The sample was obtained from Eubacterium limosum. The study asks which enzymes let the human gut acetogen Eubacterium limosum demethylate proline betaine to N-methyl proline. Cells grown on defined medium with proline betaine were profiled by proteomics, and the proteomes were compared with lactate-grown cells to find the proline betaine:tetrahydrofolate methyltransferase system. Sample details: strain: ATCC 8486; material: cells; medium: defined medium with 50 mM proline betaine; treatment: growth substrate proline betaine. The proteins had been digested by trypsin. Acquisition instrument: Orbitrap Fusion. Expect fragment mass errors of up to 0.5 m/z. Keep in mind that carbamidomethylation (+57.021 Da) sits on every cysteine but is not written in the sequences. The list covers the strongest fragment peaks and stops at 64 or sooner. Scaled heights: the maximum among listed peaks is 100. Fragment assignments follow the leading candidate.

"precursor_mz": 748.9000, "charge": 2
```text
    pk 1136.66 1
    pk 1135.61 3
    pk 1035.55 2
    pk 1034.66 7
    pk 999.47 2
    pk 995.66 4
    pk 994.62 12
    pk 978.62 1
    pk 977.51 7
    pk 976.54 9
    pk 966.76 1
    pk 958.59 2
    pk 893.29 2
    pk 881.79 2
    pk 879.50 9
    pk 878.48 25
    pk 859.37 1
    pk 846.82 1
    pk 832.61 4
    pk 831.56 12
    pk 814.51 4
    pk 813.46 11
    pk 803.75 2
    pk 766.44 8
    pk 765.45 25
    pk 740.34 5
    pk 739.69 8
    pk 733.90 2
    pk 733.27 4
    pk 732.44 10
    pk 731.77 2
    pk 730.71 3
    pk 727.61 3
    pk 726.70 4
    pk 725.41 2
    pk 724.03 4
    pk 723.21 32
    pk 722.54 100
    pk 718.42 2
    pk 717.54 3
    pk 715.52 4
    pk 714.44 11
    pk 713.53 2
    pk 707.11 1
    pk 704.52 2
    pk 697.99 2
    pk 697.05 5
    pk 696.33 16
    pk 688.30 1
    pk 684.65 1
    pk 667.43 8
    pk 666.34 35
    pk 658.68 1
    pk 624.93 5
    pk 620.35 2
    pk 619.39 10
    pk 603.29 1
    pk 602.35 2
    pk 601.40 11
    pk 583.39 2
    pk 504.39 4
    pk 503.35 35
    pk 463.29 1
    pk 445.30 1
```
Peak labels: 503.35: y4, 504.39: y4 M+1, 601.40: b6-H2O, 602.35: b6-H2O M+1, 619.39: b6, 620.35: b6 M+1, 624.93: y11(2+), 666.34: y5, 667.43: y5 M+1, 714.44: b7-H2O, 715.52: b7-H2O M+1, 732.44: b7, 733.27: b7 M+1, 765.45: y6, 766.44: y6 M+1, 813.46: b8-H2O, 814.51: b8-H2O M+1, 831.56: b8, 832.61: b8 M+1, 878.48: y7, 879.50: y7 M+1, 976.54: b9-H2O, 994.62: b9, 995.66: b9 M+1, 1034.66: y9, 1035.55: y9 M+1, 1135.61: y10, 1136.66: y10 M+1
First choice: FTLTGVIVYPCAR
Conf.: 99%
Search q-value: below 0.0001 | Order taken from the database: F1-T2, G5-V6, P10-R13